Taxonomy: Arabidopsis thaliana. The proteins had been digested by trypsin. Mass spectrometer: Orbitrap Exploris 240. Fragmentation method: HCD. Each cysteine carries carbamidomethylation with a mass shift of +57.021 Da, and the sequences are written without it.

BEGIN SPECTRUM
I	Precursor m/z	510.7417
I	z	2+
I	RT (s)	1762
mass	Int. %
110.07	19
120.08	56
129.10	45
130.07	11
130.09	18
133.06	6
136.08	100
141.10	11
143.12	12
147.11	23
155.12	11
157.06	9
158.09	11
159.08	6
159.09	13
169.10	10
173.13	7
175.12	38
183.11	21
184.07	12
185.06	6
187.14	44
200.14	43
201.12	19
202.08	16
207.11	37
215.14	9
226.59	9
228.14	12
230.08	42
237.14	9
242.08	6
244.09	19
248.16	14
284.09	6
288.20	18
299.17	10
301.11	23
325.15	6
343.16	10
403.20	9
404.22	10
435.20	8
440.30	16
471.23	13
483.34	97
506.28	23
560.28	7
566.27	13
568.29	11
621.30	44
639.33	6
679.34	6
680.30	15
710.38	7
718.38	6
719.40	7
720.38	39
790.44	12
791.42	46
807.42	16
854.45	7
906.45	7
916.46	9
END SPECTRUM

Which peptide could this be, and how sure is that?
NDAVDSMLR
Match probability: 0.99

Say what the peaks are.
158.09 (y1-NH3), 175.12 (y1), 202.08 (a2), 230.08 (b2), 284.09 (b3-NH3), 288.20 (y2), 301.11 (b3), 506.28 (y4), 621.30 (y5)